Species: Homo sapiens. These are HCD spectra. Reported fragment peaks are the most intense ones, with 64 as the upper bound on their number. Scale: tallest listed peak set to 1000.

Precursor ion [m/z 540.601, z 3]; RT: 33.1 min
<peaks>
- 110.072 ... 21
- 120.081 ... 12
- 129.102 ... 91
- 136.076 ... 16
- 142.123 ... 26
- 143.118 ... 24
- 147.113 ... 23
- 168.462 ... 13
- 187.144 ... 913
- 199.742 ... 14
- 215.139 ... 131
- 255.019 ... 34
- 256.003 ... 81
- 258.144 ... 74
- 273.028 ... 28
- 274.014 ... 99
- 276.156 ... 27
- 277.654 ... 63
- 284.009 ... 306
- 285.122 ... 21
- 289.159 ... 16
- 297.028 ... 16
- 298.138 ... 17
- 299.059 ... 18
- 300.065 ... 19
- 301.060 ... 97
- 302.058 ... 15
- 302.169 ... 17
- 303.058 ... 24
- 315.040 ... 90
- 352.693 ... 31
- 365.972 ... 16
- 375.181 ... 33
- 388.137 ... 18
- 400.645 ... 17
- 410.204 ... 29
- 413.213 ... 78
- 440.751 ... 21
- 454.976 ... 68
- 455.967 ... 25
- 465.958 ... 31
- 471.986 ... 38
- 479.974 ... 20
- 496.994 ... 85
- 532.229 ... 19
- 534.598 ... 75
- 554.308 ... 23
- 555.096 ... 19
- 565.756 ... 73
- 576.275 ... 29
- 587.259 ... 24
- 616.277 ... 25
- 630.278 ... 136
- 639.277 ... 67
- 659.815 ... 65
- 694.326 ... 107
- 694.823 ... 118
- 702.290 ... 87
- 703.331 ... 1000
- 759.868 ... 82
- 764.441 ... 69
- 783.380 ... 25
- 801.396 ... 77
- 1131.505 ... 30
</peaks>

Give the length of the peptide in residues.
Length: 13 residues.

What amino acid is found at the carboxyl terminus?
Lysine, i.e. K.

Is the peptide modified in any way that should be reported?
No, nothing to report.

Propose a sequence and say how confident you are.
TLSMRPDDKYHEK
Probability correct: 0.99

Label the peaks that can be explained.
immonium H 110.07
y1-H2O 129.10
immonium Y 136.08
y1 147.11
a2 187.14
b2 215.14
y2-H2O 258.14
y2 276.16
b3 302.17
y5++ 352.69
int. SMR 375.18
y6++ 410.20
y3 413.21
precursor-H2O+++ 534.60
y4 576.28
y10++ 659.82
y11-H2O++ 694.33
y11-NH3++ 694.82
y11++ 703.33
y12++ 759.87
b7-H2O 783.38
b7 801.40

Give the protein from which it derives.
Presequence protease, mitochondrial (PITRM1, Q5JRX3), residues 501 to 513.

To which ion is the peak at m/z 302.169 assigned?
The peak at m/z 302.169 comes from b3, that is, the first 3 residues (TLS), charge 1+.

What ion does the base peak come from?
It is y11++ at m/z 703.331: the last 11 residues (SMRPDDKYHEK), charge 2+.